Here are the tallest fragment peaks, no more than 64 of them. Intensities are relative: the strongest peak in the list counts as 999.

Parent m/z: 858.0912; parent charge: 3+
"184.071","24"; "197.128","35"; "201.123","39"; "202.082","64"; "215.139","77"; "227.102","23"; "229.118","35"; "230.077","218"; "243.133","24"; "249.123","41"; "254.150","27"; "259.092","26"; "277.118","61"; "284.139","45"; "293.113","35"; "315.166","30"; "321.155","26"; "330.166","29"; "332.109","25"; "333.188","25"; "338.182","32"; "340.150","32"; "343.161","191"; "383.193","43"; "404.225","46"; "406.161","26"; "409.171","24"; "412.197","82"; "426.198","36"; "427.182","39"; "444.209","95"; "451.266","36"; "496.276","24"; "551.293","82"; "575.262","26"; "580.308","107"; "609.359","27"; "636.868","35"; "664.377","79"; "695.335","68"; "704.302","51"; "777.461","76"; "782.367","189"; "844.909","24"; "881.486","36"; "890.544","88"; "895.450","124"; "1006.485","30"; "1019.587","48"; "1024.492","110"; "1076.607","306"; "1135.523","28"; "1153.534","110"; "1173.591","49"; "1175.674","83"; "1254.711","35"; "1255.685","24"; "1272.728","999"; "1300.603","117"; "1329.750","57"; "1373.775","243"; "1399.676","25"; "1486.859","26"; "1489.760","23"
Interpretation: IDLKPWQYEVFEEISDELYR (confident)
Modified residues: none; Elemental formula: C120H174N26O37; Monoisotopic mass: 2571.2533 Da; Precursor error: -0.6 ppm; Backbone bonds with an ion: 12 of 19; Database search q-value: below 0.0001; Species: Chlorobaculum tepidum; Measured neutral mass: 2571.252 Da; Order not fixed by the main ion series: I1-D2, L3-Q7, Y8-E9, Y19-R20
Fragment annotation:
mz,ion
201.123,a2+
229.118,b2+
321.155,y2-NH3+
330.166,int EIS
332.109,int SDE
338.182,y2+
406.161,int FEE
412.197,int PWQ
451.266,y3+
575.262,int PWQY
580.308,y4+
695.335,y5+
704.302,int PWQYE
782.367,y6+
881.486,b7+
895.450,y7+
1006.485,y8-H2O+
1024.492,y8+
1135.523,y9-H2O+
1153.534,y9+
1173.591,b9+
1300.603,y10+
1399.676,y11+

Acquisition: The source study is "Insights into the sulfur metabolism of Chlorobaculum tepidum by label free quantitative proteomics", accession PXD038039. Sample organism: Chlorobaculum tepidum TLS. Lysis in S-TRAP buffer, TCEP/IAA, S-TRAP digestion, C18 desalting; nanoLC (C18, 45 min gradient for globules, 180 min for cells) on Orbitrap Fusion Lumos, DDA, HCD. Peptides were produced with trypsin as the protease. The fragmentation method was HCD.